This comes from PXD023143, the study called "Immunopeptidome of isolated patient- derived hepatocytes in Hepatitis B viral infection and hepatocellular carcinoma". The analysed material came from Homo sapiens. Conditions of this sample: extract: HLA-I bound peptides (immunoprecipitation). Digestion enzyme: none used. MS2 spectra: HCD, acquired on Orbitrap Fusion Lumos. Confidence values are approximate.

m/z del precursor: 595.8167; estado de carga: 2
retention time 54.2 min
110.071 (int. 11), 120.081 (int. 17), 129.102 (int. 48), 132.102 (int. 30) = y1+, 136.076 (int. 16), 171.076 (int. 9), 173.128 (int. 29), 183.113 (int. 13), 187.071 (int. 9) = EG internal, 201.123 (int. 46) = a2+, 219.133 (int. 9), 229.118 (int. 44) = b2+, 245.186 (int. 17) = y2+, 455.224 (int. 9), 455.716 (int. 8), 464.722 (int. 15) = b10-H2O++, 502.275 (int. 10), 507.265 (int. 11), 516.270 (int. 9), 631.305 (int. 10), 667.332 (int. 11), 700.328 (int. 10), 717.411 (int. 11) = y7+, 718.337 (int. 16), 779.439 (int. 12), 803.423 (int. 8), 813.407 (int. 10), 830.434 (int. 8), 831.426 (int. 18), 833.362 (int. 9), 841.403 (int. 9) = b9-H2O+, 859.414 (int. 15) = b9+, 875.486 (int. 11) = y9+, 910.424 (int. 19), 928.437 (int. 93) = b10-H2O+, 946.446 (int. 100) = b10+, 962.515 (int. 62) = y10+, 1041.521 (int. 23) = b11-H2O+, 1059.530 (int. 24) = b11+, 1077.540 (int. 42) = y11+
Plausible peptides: {"IDSGTKEGASIL": "very high, 99%"}
Mods: none | Precursor mass error: -0.2 ppm | Intensity explained: 63% | Cleavages seen: 7 of 11 | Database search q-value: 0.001 | Source protein: Methylmalonate-semialdehyde/malonate-semialdehyde dehydrogenase [acylating], mitochondrial (ALDH6A1, Q02252) | Position in protein: 371-382 | Precursor neutral mass: 1189.619 Da | Order not fixed by the main ion series: G4-T5, K6-A9